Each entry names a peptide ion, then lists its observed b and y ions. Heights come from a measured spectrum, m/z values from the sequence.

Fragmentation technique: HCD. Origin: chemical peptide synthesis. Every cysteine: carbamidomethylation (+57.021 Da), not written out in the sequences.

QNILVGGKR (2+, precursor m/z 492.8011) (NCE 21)
175.1190 20 [y1]
243.1088 34 [b2]
315.2083 5 [y6^2]
356.1928 31 [b3]
360.2354 5 [y3]
417.2568 68 [y4]
516.3253 100 [y5]
568.3453 8 [b5]
629.4093 60 [y6]
742.4934 39 [y7]

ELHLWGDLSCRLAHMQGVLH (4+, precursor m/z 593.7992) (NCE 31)
156.0768 100 [y1]
243.1339 5 [b2]
269.1608 21 [y2]
277.1583 1 [y5^2]
342.6785 12 [y6^2]
368.2292 3 [y3]
380.1928 61 [b3]
411.2080 7 [y7^2]
425.2507 21 [y4]
446.7265 1 [y8^2]
470.2361 2 [y12^3]
493.2769 16 [b4]
503.2686 2 [y9^2]
507.9308 46 [y13^3]
546.2731 4 [y14^3]
553.3093 11 [y5]
563.6157 6 [b14^3]
565.2802 22 [y15^3]
607.2959 4 [b15^3]
627.3066 55 [y16^3]
649.9821 3 [b16^3]
661.3344 9 [y11^2]
665.0013 26 [y17^3]
668.9892 12 [b17^3]
679.3562 5 [b5]
684.3497 21 [y6]
702.0120 5 [b18^3]
704.8505 12 [y12^2]
710.6876 16 [y18^3]
736.3777 2 [b6]
739.7067 3 [b19^3]
740.8719 4 [b12^2]
761.3925 7 [y13^2]
776.3904 12 [b13^2]
818.9059 5 [y14^2]
821.4087 3 [y7]
844.9199 10 [b14^2]
847.4167 32 [y15^2]
851.4046 10 [b7]
940.4564 13 [y16^2]
996.9984 2 [y17^2]

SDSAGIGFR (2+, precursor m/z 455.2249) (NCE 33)
175.1190 30 [y1]
203.0663 46 [b2]
290.0983 15 [b3]
322.1874 5 [y2]
379.2088 50 [y3]
492.2929 18 [y4]
549.3143 100 [y5]
620.3515 35 [y6]
707.3835 59 [y7]
822.4105 6 [y8]

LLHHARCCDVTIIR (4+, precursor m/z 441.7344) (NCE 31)
175.1190 25 [y1]
201.1472 3 [y3^2]
227.1754 8 [b2]
251.1503 13 [b4^2]
251.6710 2 [y4^2]
288.2030 51 [y2]
350.1691 1 [b8^3]
364.2343 17 [b3]
388.5114 27 [b9^3]
401.2871 62 [y3]
421.5342 1 [b10^3]
444.7347 1 [b7^2]
467.5677 3 [y11^3]
501.2932 3 [b4]
502.3347 83 [y4]
513.2540 8 [y12^3]
524.7500 5 [b8^2]
550.9487 2 [y13^3]
572.3303 2 [b5]
582.2635 100 [b9^2]
601.4032 5 [y5]
631.7977 13 [b10^2]
632.3185 13 [y10^2]
682.3215 3 [b11^2]
700.8479 14 [y11^2]
728.4315 1 [b6]
769.3774 2 [y12^2]
1163.5197 2 [b9]

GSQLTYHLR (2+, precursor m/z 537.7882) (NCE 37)
145.0608 10 [b2]
175.1190 26 [y1]
273.1194 14 [b3]
288.2030 18 [y2]
294.6663 4 [y4^2]
345.1901 4 [y5^2]
386.2034 2 [b4]
401.7321 2 [y6^2]
425.2619 29 [y3]
588.3253 47 [y4]
689.3729 100 [y5]
802.4570 62 [y6]
930.5156 9 [y7]

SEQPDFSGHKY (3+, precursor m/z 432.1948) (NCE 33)
182.0812 51 [y1]
217.0819 100 [b2]
252.6319 4 [y4^2]
296.1479 11 [y5^2]
310.1761 92 [y2]
345.1405 20 [b3]
369.6821 12 [y6^2]
427.1956 8 [y7^2]
447.2350 32 [y3]
475.7220 70 [y8^2]
504.2565 40 [y4]
591.2885 83 [y5]
738.3569 50 [y6]
853.3839 63 [y7]
950.4366 18 [y8]

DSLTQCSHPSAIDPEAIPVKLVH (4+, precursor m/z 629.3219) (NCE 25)
156.0768 33 [y1]
203.0663 14 [b2]
316.1503 6 [b3]
346.7263 30 [y6^2]
403.2683 5 [y7^2]
417.1980 10 [b4]
438.7869 5 [y8^2]
529.3031 3 [y15^3]
551.8346 19 [y10^2]
604.0001 8 [y17^3]
657.3436 14 [y18^3]
692.4454 54 [y6]
700.0298 41 [y19^3]
706.8091 5 [b13^2]
733.7124 100 [y20^3]
771.4071 27 [y21^3]
793.4510 10 [y15^2]
819.8569 7 [b15^2]
855.3754 12 [b16^2]

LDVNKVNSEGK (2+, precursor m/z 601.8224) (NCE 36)
147.1128 24 [y1]
204.1343 89 [y2]
229.1183 85 [b2]
328.1867 13 [b3]
333.1768 14 [y3]
381.2112 12 [y7^2]
420.2089 35 [y4]
438.2327 30 [y8^2]
442.2296 9 [b4]
487.7669 22 [y9^2]
534.2518 77 [y5]
545.2804 26 [y10^2]
570.3246 6 [b5]
633.3203 100 [y6]
669.3930 13 [b6]
761.4152 54 [y7]
783.4359 4 [b7]
870.4680 1 [b8]
875.4581 66 [y8]
974.5266 22 [y9]
999.5106 1 [b9]
1089.5535 16 [y10]

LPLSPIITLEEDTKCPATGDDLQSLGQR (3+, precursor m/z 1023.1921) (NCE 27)
175.1190 7 [y1]
211.1441 46 [b2]
324.2282 21 [b3]
360.1990 9 [y3]
411.2602 56 [b4]
473.2831 4 [y4]
508.3130 4 [b5]
560.3151 8 [y5]
621.3970 16 [b6]
679.3389 20 [y13^2]
688.3737 6 [y6]
734.4811 11 [b7]
759.3543 16 [y14^2]
801.4577 13 [y7]
823.4017 6 [y15^2]
835.5287 4 [b8]
873.9256 20 [y16^2]
916.4847 11 [y8]
931.4391 5 [y17^2]
939.9977 3 [b17^2]
948.6129 3 [b9]
990.5215 2 [b18^2]
995.9604 5 [y18^2]
1031.5116 5 [y9]
1060.4817 10 [y19^2]
1076.5458 4 [b20^2]
1077.6554 4 [b10]
1088.5331 20 [y10]
1117.0237 10 [y20^2]
1134.0592 3 [b21^2]
1167.5475 32 [y21^2]
1189.5808 12 [y11]
1190.6012 6 [b22^2]
1206.6980 2 [b11]
1224.0896 16 [y22^2]
1254.6305 2 [b23^2]
1280.6316 7 [y23^2]
1321.7250 9 [b12]
1329.1580 100 [y24^2]
1357.6707 49 [y13]
1372.6740 39 [y25^2]
1429.2161 26 [y26^2]
1477.7424 5 [y27^2]
1517.7013 14 [y14]

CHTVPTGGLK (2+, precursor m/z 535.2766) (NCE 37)
147.1128 58 [y1]
260.1969 4 [y2]
298.0968 81 [b2]
317.2183 12 [y3]
374.2398 18 [y4]
399.1445 18 [b3]
455.2613 7 [y9^2]
475.2875 4 [y5]
498.2129 6 [b4]
572.3402 100 [y6]
671.4086 18 [y7]
772.4564 25 [y8]

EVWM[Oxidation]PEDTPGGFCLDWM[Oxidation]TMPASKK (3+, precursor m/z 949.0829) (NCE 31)
147.1128 9 [y1]
229.1183 13 [b2]
275.2078 8 [y2]
362.2398 18 [y3]
415.1976 52 [b3]
530.3297 100 [y5]
562.2330 28 [b4]
661.3702 11 [y6]
762.4178 19 [y7]
844.3857 7 [y14^2]
909.4532 8 [y8]
921.4228 51 [y16^2]
971.9467 15 [y17^2]
1029.4601 11 [y18^2]
1095.5326 16 [y9]
1142.5078 81 [y20^2]
1210.5594 11 [y10]
1323.6436 9 [y11]
1483.6742 7 [y12]

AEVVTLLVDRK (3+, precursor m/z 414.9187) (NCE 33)
147.1128 66 [y1]
201.0870 62 [b2]
303.2139 33 [y2]
418.2408 41 [y3]
422.7662 47 [y7^2]
517.3093 88 [y4]
630.3933 98 [y5]
743.4774 53 [y6]
844.5251 100 [y7]
943.5935 20 [y8]

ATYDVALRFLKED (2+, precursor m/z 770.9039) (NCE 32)
134.0448 5 [y1]
173.0921 53 [b2]
263.0874 8 [y2]
336.1554 4 [b3]
391.1823 59 [y3]
445.7402 10 [b8^2]
451.1823 57 [b4]
496.2822 4 [y8^2]
504.2664 8 [y4]
545.8164 18 [y9^2]
550.2507 11 [b5]
603.3299 7 [y10^2]
621.2878 6 [b6]
639.8639 3 [b11^2]
651.3348 6 [y5]
684.8615 42 [y11^2]
704.3852 59 [b12^2]
734.3719 2 [b7]
735.3854 14 [y12^2]
807.4359 31 [y6]
890.4730 20 [b8]
920.5200 39 [y7]
991.5571 100 [y8]
1037.5415 21 [b9]
1090.6255 47 [y9]
1150.6255 54 [b10]
1205.6525 52 [y10]
1278.7205 18 [b11]
1368.7158 28 [y11]